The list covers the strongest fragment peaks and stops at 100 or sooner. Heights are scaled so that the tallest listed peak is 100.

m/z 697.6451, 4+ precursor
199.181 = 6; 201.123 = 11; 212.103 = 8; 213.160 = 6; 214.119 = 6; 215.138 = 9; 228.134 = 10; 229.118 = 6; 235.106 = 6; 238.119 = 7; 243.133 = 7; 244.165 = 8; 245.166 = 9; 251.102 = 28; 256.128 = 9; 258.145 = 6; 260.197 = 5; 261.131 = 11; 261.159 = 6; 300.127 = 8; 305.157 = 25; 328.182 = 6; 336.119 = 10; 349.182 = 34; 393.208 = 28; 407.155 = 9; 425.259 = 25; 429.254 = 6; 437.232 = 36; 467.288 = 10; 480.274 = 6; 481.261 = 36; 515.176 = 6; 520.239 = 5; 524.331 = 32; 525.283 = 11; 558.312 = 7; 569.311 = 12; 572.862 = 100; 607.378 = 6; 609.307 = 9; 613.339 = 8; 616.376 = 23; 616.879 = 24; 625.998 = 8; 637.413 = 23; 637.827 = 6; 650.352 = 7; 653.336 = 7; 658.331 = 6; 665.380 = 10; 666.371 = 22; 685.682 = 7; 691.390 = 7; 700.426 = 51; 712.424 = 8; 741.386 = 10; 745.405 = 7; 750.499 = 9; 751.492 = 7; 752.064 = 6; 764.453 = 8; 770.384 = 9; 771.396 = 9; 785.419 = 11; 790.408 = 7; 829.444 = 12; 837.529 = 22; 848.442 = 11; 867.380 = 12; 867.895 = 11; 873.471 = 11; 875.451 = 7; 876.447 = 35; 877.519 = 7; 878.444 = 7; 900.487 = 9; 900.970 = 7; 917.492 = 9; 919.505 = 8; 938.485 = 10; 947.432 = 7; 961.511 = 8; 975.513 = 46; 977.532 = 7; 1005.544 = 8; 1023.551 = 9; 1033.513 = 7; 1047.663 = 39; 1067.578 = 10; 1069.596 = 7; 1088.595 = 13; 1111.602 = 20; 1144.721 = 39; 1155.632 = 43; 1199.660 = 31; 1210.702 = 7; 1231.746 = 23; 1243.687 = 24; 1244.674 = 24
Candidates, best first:
#1 DYGALKDIVINANPASPPLSLLVLHR isolated at M+1 (prob. 0.90)
Mods: none | Elemental formula: C127H208N34O36 | Calculated monoisotopic mass: 2785.5490 Da | Share of listed intensity explained: 41% | Bond coverage: 15 of 25 | Source protein: Aminoacyl tRNA synthase complex-interacting multifunctional protein 2 (AIMP2, Q13155) | Protein's organism: Homo sapiens | Observed mass: 2786.551 Da (M+1 peak)
Peaks accounted for: 238.119: int(PAS-H2O); 251.102: a2+; 256.128: int(PAS); 300.127: int(NAN); 336.119: b3+; 407.155: b4+; 425.259: y3+; 467.288: y13+++; 520.239: b5+; 524.331: y4+; 572.862: y10++; 607.378: y11-H2O++; 616.376: y11++; 616.879: y11++ isotope; 637.413: y5+; 700.426: y13++; 750.499: y6+; 837.529: y7+; 876.447: b8+; 975.513: b9+; 1047.663: y9+; 1088.595: b10+; 1144.721: y10+; 1231.746: y11+

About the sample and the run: The sample comes from Homo sapiens. Digestion was done with trypsin. Fragmentation used: HCD.